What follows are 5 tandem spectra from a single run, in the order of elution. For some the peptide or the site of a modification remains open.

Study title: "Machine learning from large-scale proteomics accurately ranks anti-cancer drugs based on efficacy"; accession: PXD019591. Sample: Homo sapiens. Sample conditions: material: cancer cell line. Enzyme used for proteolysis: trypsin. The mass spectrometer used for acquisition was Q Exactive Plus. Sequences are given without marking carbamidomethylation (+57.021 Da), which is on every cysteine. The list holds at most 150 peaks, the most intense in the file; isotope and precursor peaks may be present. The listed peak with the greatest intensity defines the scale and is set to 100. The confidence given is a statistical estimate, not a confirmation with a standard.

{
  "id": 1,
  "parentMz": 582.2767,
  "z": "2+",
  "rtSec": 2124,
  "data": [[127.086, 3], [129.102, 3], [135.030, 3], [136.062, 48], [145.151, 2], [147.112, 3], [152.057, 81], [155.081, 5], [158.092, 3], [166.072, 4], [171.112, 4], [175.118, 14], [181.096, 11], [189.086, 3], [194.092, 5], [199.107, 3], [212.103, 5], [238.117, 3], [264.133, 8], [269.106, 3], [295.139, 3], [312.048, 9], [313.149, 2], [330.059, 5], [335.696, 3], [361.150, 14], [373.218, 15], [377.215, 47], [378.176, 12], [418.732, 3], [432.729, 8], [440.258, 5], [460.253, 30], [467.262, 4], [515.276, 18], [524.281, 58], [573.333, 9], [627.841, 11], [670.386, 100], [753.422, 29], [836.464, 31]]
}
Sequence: GGPTT(ph)PLSPTR [99%]
Annotated peaks:
| m/z | ion |
|---|---|
| 175.118 | y1 |
| 373.218 | y3 |
| 460.253 | y4 |
| 573.333 | y5 |
| 670.386 | y6 |
| 335.696 | y6^2 |
| 212.103 | b3 |
| 313.149 | b4 |
| 158.092 | y1-17 |
| 753.422 | y7-98 |
| 377.215 | y7-98^2 |
| 194.092 | b3-18 |
| 295.139 | b4-18 |
| 127.086 | internal GP-28 |
| 155.081 | internal GP |
| 171.112 | internal PT-28 |
| 181.096 | internal PT-18 |
| 199.107 | internal PT |

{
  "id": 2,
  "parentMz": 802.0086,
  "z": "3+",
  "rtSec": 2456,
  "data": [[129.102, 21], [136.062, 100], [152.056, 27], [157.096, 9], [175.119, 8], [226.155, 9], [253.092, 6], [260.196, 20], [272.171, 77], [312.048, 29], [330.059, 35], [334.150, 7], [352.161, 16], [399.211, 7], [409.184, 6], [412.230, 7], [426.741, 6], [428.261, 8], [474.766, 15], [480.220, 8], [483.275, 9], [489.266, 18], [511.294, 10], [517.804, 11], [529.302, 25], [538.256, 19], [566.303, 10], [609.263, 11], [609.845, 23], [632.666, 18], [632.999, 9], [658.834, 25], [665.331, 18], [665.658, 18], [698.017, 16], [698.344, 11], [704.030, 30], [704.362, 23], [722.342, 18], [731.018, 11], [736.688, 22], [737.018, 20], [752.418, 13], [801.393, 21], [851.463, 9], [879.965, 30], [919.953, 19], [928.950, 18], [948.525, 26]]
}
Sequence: VDHGAEIITQS(ph)PGRSS(ph)VAS(ph)PR [45%]; else VDHGAEIITQS(ph)PGRS(ph)SVAS(ph)PR [40%]
The peaks do not settle the modification site.
Annotated peaks, assuming the first:
| m/z | ion |
|---|---|
| 175.119 | y1 |
| 272.171 | y2 |
| 352.161 | b3 |
| 409.184 | b4 |
| 480.220 | b5 |
| 609.263 | b6 |
| 722.342 | b7 |
| 412.230 | y4-98 |
| 511.294 | y5-98 |
| 538.256 | y10-98^2 |
| 334.150 | b3-18 |

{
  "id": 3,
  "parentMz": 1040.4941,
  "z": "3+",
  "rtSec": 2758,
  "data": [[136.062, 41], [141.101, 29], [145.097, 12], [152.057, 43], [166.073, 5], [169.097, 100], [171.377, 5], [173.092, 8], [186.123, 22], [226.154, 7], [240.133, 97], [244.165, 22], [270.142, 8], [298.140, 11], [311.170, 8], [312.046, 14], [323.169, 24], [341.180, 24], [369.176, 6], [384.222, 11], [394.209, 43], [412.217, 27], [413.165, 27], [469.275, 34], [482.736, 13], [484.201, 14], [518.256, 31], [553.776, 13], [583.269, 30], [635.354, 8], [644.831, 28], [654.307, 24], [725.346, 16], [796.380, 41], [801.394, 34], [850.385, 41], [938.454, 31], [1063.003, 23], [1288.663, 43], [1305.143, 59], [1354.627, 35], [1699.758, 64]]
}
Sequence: TAPAAPAEDAVAAAAAAPSEPSEPSRPS(ph)PQPK [65%]; else TAPAAPAEDAVAAAAAAPSEPS(ph)EPSRPSPQPK [15%]; else TAPAAPAEDAVAAAAAAPSEPSEPS(ph)RPSPQPK [10%]
The peaks do not settle the modification site.
Annotated peaks, assuming the first:
| m/z | ion |
|---|---|
| 244.165 | y2 |
| 469.275 | y4 |
| 1699.758 | y15 |
| 850.385 | y15^2 |
| 1354.627 | y27^2 |
| 173.092 | b2 |
| 270.142 | b3 |
| 341.180 | b4 |
| 412.217 | b5 |
| 226.154 | y2-18 |
| 635.354 | y6-98 |
| 1288.663 | y12-98 |
| 644.831 | y12-98^2 |
| 801.394 | y15-98^2 |
| 323.169 | b4-18 |
| 394.209 | b5-18 |
| 145.097 | a2 |
| 384.222 | a5 |
| 240.133 | internal APA |
| 298.140 | internal PAE |
| 311.170 | internal APAA |
| 369.176 | internal APAE |
| 413.165 | internal PAED |
| 484.201 | internal PAEDA |
| 583.269 | internal PAEDAV |

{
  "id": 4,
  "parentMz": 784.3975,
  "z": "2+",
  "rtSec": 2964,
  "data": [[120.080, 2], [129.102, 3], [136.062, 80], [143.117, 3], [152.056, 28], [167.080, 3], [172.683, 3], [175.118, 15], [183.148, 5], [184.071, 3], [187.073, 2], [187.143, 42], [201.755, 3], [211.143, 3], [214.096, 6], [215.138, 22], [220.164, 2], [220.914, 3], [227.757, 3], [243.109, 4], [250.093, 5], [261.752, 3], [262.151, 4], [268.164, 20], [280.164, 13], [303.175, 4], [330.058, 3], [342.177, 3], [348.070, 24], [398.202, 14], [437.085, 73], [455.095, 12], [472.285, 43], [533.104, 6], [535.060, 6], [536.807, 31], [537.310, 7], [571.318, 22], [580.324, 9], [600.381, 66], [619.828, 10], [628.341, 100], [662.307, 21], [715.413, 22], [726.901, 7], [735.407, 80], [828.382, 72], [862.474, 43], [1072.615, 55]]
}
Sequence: TLNS(ph)PIFDKPLSR [99%]
Annotated peaks:
| m/z | ion |
|---|---|
| 175.118 | y1 |
| 262.151 | y2 |
| 472.285 | y4 |
| 600.381 | y5 |
| 715.413 | y6 |
| 862.474 | y7 |
| 1072.615 | y9 |
| 536.807 | y9^2 |
| 215.138 | b2 |
| 571.318 | y10-98^2 |
| 628.341 | y11-98^2 |
| 398.202 | b4-98 |
| 187.143 | a2 |
| 735.407 | precursor-98^2 |
| 183.148 | internal PI-28 |
| 211.143 | internal PI |
| 120.080 | imm(F) |
| 537.310 | y9^2 M+1 |

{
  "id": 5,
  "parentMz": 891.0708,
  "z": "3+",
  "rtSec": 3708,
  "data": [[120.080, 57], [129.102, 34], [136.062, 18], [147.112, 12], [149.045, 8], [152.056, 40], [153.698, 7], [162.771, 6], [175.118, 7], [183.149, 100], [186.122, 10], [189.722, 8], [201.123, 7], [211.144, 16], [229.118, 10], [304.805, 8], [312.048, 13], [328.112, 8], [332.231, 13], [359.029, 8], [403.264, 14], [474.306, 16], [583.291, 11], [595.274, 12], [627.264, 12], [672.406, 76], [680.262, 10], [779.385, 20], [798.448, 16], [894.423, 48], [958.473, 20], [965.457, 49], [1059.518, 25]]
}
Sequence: PIGPDDAIDALSSDFTCGS(ph)PTAAGKK [99%]
Annotated peaks:
| m/z | ion |
|---|---|
| 147.112 | y1 |
| 332.231 | y3 |
| 403.264 | y4 |
| 474.306 | y5 |
| 672.406 | y7 |
| 211.144 | b2 |
| 595.274 | b6 |
| 779.385 | b8 |
| 894.423 | b9 |
| 965.457 | b10 |
| 129.102 | y1-18 |
| 798.448 | y9-98 |
| 958.473 | y10-98 |
| 1059.518 | y11-98 |
| 183.149 | a2 |
| 186.122 | internal GK |
| 201.123 | internal LS |
| 229.118 | internal ID |
| 328.112 | internal PDD |
| 627.264 | internal PDDAID |
| 120.080 | imm(F) |